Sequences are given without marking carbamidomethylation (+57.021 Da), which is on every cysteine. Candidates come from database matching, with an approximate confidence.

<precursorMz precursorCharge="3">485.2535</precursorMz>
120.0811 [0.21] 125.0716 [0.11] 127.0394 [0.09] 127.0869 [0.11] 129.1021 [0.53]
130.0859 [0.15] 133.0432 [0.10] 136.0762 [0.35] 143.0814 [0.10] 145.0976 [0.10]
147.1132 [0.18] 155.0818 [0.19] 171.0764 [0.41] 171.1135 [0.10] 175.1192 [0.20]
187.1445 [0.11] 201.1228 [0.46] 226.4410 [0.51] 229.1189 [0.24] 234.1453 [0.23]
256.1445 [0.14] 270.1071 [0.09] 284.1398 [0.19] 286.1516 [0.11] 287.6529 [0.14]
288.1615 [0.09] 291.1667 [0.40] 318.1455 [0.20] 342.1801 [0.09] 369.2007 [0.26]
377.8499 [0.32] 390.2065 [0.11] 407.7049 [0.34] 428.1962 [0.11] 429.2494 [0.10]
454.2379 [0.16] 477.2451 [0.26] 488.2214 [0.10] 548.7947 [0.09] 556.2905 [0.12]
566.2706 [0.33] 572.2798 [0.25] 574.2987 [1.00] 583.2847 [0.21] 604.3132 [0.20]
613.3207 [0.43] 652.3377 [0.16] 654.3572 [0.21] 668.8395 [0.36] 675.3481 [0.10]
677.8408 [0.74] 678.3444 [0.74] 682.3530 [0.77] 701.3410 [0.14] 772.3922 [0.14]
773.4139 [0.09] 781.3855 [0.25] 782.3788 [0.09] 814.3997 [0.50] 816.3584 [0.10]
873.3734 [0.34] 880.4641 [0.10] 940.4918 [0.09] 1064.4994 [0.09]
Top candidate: VEERPAPTPWGSK
Reliability: 0.99
PTMs: none; Mass error: +1.7 ppm; Matched intensity: 55%; Backbone bonds with an ion: 11 of 12; Protein: Actin-related protein 2/3 complex subunit 1B (ARPC1B, O15143); Measured neutral mass: 1452.739 Da; Peptide ends: one end was not made by the enzyme; Stretches of unproven order: P5-A6
Ions assigned:
y1-H2O+ 129.1021
y1-NH3+ 130.0859
y1+ 147.1132
a2+ 201.1228
b2+ 229.1189
y2+ 234.1453
internal PW-CO 256.1445
internal PW 284.1398
internal ER 286.1516
y5++ 287.6529
y3+ 291.1667
b7++ 390.2065
internal PWGS 428.1962
internal ERPA 454.2379
y4+ 477.2451
y10++ 548.7947
y5-H2O+ 556.2905
y5+ 574.2987
y11-H2O++ 604.3132
y11++ 613.3207
a6+ 654.3572
y12-H2O++ 668.8395
y6+ 675.3481
y12++ 677.8408
y12++ isotope 678.3444
b6+ 682.3530
y7+ 772.3922
y9+ 940.4918

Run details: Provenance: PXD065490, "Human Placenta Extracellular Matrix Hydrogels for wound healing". Source organism: Homo sapiens. The sample: material: decellularized placental extracellular matrix. Proteins were proteolysed with trypsin. Instrument used: Orbitrap Exploris 480.